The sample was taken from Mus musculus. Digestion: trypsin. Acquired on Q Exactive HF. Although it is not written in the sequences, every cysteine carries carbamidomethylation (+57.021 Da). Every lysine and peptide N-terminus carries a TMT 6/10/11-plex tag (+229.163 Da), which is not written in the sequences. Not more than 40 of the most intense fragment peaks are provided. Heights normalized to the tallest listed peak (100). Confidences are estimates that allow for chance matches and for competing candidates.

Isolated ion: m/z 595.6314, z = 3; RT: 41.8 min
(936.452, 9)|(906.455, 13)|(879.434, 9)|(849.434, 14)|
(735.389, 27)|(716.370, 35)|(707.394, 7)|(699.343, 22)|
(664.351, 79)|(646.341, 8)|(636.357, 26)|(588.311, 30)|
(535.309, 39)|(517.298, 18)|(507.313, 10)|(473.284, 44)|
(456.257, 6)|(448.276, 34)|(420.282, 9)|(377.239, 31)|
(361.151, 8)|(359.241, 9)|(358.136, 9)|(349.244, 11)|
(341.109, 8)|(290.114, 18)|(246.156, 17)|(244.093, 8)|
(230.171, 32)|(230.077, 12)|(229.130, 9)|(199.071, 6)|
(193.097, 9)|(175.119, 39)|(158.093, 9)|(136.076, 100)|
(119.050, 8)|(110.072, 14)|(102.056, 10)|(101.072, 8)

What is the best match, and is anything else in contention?
FASEANGYQDNIAR (confidence 0.99)

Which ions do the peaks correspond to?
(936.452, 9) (y8)|(906.455, 13) (b7)|(879.434, 9) (y7)|(849.434, 14) (b6)|
(735.389, 27) (b5)|(716.370, 35) (y6)|(707.394, 7) (a5)|(699.343, 22) (y6-NH3)|
(664.351, 79) (b4)|(646.341, 8) (b4-H2O)|(636.357, 26) (a4)|(588.311, 30) (y5)|
(535.309, 39) (b3)|(517.298, 18) (b3-H2O)|(507.313, 10) (a3)|(473.284, 44) (y4)|
(456.257, 6) (y4-NH3)|(448.276, 34) (b2)|(420.282, 9) (a2)|(377.239, 31) (b1)|
(361.151, 8) (?)|(359.241, 9) (y3)|(358.136, 9) (int. QDN)|(349.244, 11) (a1)|
(341.109, 8) (?)|(290.114, 18) (?)|(246.156, 17) (y2)|(244.093, 8) (int. QD)|
(230.171, 32) (tag ion)|(230.077, 12) (int. DN)|(229.130, 9) (y2-NH3)|(199.071, 6) (?)|
(193.097, 9) (?)|(175.119, 39) (y1)|(158.093, 9) (y1-NH3)|(136.076, 100) (imm(Y))|
(119.050, 8) (?)|(110.072, 14) (?)|(102.056, 10) (imm(E))|(101.072, 8) (imm(Q))

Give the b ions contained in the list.
b1, b2, b3, b4, b5, b6 and b7.

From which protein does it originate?
Desmin (Des, P31001), residues 355 to 368.